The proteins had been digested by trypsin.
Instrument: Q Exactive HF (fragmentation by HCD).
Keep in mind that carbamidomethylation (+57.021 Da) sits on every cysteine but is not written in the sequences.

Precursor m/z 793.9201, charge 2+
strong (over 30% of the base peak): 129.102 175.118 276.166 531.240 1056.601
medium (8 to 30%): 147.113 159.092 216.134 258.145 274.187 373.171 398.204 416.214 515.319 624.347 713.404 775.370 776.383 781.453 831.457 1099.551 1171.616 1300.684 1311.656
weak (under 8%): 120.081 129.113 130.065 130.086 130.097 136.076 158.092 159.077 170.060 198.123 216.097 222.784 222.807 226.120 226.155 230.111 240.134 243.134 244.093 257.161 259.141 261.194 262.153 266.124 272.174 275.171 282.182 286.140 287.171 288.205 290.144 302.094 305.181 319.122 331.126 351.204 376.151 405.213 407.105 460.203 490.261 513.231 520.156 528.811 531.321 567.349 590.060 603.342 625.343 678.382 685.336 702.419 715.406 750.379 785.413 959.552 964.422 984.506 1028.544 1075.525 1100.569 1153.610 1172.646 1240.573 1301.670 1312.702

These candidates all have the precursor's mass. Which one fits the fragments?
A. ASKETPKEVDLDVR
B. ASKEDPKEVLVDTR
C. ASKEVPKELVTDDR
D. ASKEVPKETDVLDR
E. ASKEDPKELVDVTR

Choose B, ASKEDPKEVLVDTR. Matched b and y ions: 7 for A, 17 for B, 7 for C, 7 for D and 15 for E.

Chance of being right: 0.99
Labelled peaks: 129.113 [immonium R]; 158.092 [y1-NH3]; 159.077 [b2]; 175.118 [y1]; 198.123 [int. SK-H2O]; 216.134 [int. SK]; 226.155 [int. PK]; 240.134 [int. KE-H2O]; 258.145 [int. KE]; 259.141 [y2-NH3]; 276.166 [y2]; 287.171 [b3]; 373.171 [int. KED]; 398.204 [b4-H2O]; 416.214 [b4]; 460.203 [int. SKED]; 490.261 [y4]; 513.231 [b5-H2O]; 528.811 [y9++]; 531.240 [b5]; 567.349 [int. PKEVL]; 603.342 [y5]; 702.419 [y6]; 785.413 [prec-NH3++]; 831.457 [y7]; 959.552 [y8]; 984.506 [b9]; 1056.601 [y9]; 1153.610 [y10-H2O]; 1171.616 [y10]; 1300.684 [y11]; 1311.656 [b12]